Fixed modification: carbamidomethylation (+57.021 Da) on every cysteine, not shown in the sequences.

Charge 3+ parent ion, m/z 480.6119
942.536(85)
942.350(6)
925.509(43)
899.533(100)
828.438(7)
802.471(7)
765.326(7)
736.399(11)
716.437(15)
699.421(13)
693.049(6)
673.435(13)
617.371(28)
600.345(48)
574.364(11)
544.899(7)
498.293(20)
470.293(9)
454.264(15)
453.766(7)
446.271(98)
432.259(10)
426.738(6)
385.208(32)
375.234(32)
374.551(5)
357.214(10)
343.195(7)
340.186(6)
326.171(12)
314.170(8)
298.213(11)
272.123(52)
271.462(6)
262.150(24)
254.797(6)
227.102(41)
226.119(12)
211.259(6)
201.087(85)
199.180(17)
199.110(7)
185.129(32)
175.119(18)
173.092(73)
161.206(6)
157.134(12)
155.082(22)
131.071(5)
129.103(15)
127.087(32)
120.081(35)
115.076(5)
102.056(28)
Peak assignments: 175.12: y1, 262.15: y2, 375.23: y3, 446.27: y4, 617.37: y5, 716.44: y6, 942.54: y8, 201.09: b2, 272.12: b3, 385.21: b4, 498.29: b5, 600.35: y5-NH3, 699.42: y6-NH3, 925.51: y8-NH3, 173.09: a2, 357.21: a4, 470.29: a5, 157.13: int(AL-CO), 185.13: int(AL), 227.10: int(PE), 298.21: int(ALL), 314.17: int(EAL), 326.17: int(PEV), 340.19: int(LPE), 102.06: imm(E)
Candidate sequences:
1) AEALLPEVK[Carbamyl]ALSR | 90%
Mods: carbamylation on K9; Calculated monoisotopic mass: 1438.8144 Da; Error: -0.4 ppm; Backbone bonds with an ion: 10 of 12; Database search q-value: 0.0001; Neutral mass: 1438.814 Da; Stretches of unproven order: A1-E2, P6-E7

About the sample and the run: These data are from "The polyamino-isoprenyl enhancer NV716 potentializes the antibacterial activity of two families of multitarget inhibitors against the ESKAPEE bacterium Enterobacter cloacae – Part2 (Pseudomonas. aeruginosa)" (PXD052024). Sample: Pseudomonas aeruginosa BWHPSA046. Sample details: strain: PAO1; material: total cell lysate; extract: streptavidin enrichment of desthiobiotin-clicked proteins. The protein sample was treated with trypsin for digestion. Instrument: Q Exactive Plus. Multiply charged fragments may be listed at their singly charged m/z, since the data were charge-deconvoluted.